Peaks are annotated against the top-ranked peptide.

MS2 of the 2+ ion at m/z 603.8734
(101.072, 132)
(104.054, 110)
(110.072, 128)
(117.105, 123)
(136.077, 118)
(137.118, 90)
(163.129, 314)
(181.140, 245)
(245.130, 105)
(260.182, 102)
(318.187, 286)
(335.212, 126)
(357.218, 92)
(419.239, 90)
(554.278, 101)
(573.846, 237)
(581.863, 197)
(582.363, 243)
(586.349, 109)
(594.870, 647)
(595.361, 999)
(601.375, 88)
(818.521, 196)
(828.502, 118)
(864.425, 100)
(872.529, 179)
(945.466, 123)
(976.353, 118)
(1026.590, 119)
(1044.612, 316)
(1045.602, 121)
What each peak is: 595.36 = precursor-NH3²⁺; 594.87 = precursor-H2O²⁺; 1044.61 = y10; 163.13 = y1-H2O; 318.19 = y3-NH3; 181.14 = y1; 818.52 = y8; 872.53 = b8; 335.21 = y3; 1026.59 = b10; 260.18 = b2; 419.24 = y4-NH3; 601.38 = b5
Peptide call: R(+6.02)PEIVVATPGR(+6.02)
Assignment confidence: almost certain, 99%
Other contenders: none
Chemical formula: C40[13C]12H91N17O15
Error: +3.3 ppm
Backbone bonds with an ion: 6 of 10
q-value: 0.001
Precursor neutral mass: 1205.732 Da

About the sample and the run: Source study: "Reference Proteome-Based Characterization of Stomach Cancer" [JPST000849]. The specimen is from Homo sapiens. Sample conditions: strain: SNU-16; material: cells; health: stomach cancer; fraction: fraction 6. Protein digestion was performed with trypsin. Fragmentation by HCD; spectra measured on Q Exactive.